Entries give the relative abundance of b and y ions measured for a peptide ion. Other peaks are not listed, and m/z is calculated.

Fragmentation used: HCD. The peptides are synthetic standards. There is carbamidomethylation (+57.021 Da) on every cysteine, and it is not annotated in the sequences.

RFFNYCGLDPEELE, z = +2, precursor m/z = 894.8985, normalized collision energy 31
(148.060,13%) "y1"
(261.145,13%) "y2"
(304.177,1%) "b2"
(390.187,2%) "y3"
(451.245,2%) "b3"
(529.747,1%) "b8^2"
(565.288,5%) "b4"
(587.261,2%) "b9^2"
(616.282,15%) "y5"
(635.787,2%) "b10^2"
(728.352,6%) "b5"
(731.309,2%) "y6"
(764.830,2%) "b12^2"
(821.372,2%) "b13^2"
(844.393,2%) "y7"
(888.382,8%) "b6"
(945.404,7%) "b7"
(1058.488,19%) "b8"
(1173.515,100%) "b9"
(1399.610,11%) "b11"
(1528.653,17%) "b12"

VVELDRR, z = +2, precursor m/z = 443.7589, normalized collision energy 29
(175.119,75%) "y1"
(199.144,66%) "b2"
(280.169,41%) "y4^2"
(328.187,30%) "b3"
(331.220,100%) "y2"
(344.690,31%) "y5^2"
(394.225,57%) "y6^2"
(556.298,34%) "b5"
(688.374,27%) "y5"

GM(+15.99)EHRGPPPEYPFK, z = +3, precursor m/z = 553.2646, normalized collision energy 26
(147.113,41%) "y1"
(205.064,17%) "b2"
(294.181,12%) "y2"
(314.137,12%) "b5^2"
(334.107,5%) "b3"
(342.648,28%) "b6^2"
(391.174,46%) "b7^2"
(391.234,27%) "y3"
(439.226,11%) "y7^2"
(439.701,47%) "b8^2"
(471.166,5%) "b4"
(487.753,15%) "y8^2"
(554.297,46%) "y4"
(594.314,31%) "y10^2"
(627.267,5%) "b5"
(634.280,81%) "b11^2"
(662.844,56%) "y11^2"
(682.806,19%) "b12^2"
(684.288,5%) "b6"
(727.365,100%) "y12^2"
(756.340,31%) "b13^2"
(780.393,62%) "y6"
(877.445,53%) "y7"
(1031.520,4%) "y9"
(1267.552,5%) "b11"

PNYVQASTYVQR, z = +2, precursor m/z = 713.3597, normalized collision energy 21
(175.119,11%) "y1"
(212.103,60%) "b2"
(303.178,16%) "y2"
(375.166,76%) "b3"
(402.246,12%) "y3"
(474.235,64%) "b4"
(476.746,3%) "y8^2"
(565.309,12%) "y4"
(602.293,34%) "b5"
(607.812,5%) "y10^2"
(664.833,7%) "y11^2"
(666.357,17%) "y5"
(673.330,32%) "b6"
(753.389,55%) "y6"
(760.362,6%) "b7"
(824.426,67%) "y7"
(861.410,4%) "b8"
(952.485,100%) "y8"
(1024.473,4%) "b9"
(1051.553,42%) "y9"
(1123.542,5%) "b10"
(1214.616,31%) "y10"
(1328.659,4%) "y11"

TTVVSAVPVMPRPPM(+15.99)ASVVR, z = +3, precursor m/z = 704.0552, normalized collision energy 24
(203.103,4%) "b2"
(302.171,7%) "b3"
(401.239,5%) "b4"
(488.271,1%) "b5"
(559.309,6%) "b6"
(563.313,3%) "y10^2"
(628.834,1%) "y11^2"
(658.377,3%) "b7"
(726.894,100%) "y13^2"
(776.429,20%) "y14^2"
(811.947,13%) "y15^2"
(855.463,44%) "y16^2"
(904.997,29%) "y17^2"
(954.531,11%) "y18^2"

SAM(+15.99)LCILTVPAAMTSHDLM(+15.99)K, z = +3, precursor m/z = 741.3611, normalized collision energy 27
(147.113,8%) "y1"
(159.076,4%) "b2"
(306.112,41%) "b3"
(419.196,18%) "b4"
(609.286,100%) "y11^2"
(658.820,28%) "y12^2"
(659.318,21%) "y5"
(692.311,18%) "b6"
(709.344,44%) "y13^2"
(746.350,8%) "y6"
(765.886,68%) "y14^2"
(822.428,44%) "y15^2"
(847.398,8%) "y7"
(902.444,54%) "y16^2"
(958.986,29%) "y17^2"
(978.438,8%) "y8"
(1032.503,7%) "y18^2"
(1217.565,98%) "y11"
(1417.681,6%) "y13"

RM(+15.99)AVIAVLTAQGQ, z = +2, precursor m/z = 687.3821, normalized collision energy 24
(147.076,88%) "y1"
(204.098,56%) "y2"
(332.156,51%) "y3"
(379.223,15%) "b7^2"
(403.194,31%) "y4"
(435.765,28%) "b8^2"
(474.249,16%) "b4"
(486.289,45%) "b9^2"
(504.241,40%) "y5"
(521.807,10%) "b10^2"
(585.837,11%) "b11^2"
(587.333,24%) "b5"
(614.348,47%) "b12^2"
(617.325,51%) "y6"
(658.370,29%) "b6"
(716.394,12%) "y7"
(757.439,100%) "b7"
(787.431,9%) "y8"
(870.523,88%) "b8"
(900.515,4%) "y9"
(971.571,48%) "b9"
(1042.608,69%) "b10"
(1170.666,54%) "b11"
(1227.688,30%) "b12"

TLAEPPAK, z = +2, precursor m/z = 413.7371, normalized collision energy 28
(147.113,2%) "y1"
(206.631,1%) "y4^2"
(215.139,32%) "b2"
(218.150,1%) "y2"
(286.176,5%) "b3"
(306.671,1%) "y6^2"
(315.203,7%) "y3"
(363.213,4%) "y7^2"
(412.255,98%) "y4"
(415.219,1%) "b4"
(541.298,9%) "y5"
(612.335,100%) "y6"
(725.419,6%) "y7"

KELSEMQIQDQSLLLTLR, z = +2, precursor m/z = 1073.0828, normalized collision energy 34
(175.119,34%) "y1"
(258.145,22%) "b2"
(288.203,16%) "y2"
(371.229,21%) "b3"
(389.251,31%) "y3"
(458.261,7%) "b4"
(502.335,25%) "y4"
(587.304,24%) "b5"
(615.419,20%) "y5"
(718.344,24%) "b6"
(728.503,11%) "y6"
(765.877,6%) "b13^2"
(815.535,18%) "y7"
(846.403,28%) "b7"
(943.594,62%) "y8"
(959.487,12%) "b8"
(1058.620,46%) "y9"
(1087.545,7%) "b9"
(1186.679,100%) "y10"
(1202.572,7%) "b10"
(1299.763,56%) "y11"
(1427.822,44%) "y12"
(1558.862,31%) "y13"
(1687.905,14%) "y14"
(1774.937,26%) "y15"
(1888.021,14%) "y16"

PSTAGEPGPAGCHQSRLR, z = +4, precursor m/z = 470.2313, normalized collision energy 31
(175.119,6%) "y1"
(185.092,4%) "b2"
(286.140,3%) "b3"
(357.177,6%) "b4"
(394.537,59%) "y10^3"
(398.730,2%) "y6^2"
(413.544,5%) "y11^3"
(414.198,8%) "b5"
(445.895,47%) "y12^3"
(478.746,2%) "y7^2"
(507.257,33%) "y8^2"
(542.775,44%) "y9^2"
(543.241,32%) "b6"
(591.301,100%) "y10^2"
(619.812,76%) "y11^2"
(668.339,33%) "y12^2"
(697.315,8%) "b8"
(761.371,3%) "y14^2"

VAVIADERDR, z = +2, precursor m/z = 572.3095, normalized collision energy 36
(171.113,100%) "b2"
(175.119,75%) "y1"
(270.181,62%) "b3"
(290.146,7%) "y2"
(381.180,7%) "y6^2"
(437.723,32%) "y7^2"
(446.247,6%) "y3"
(487.257,47%) "y8^2"
(522.775,54%) "y9^2"
(575.290,26%) "y4"
(690.317,7%) "y5"
(761.354,22%) "y6"
(874.438,18%) "y7"
(969.500,45%) "b9"
(973.506,4%) "y8"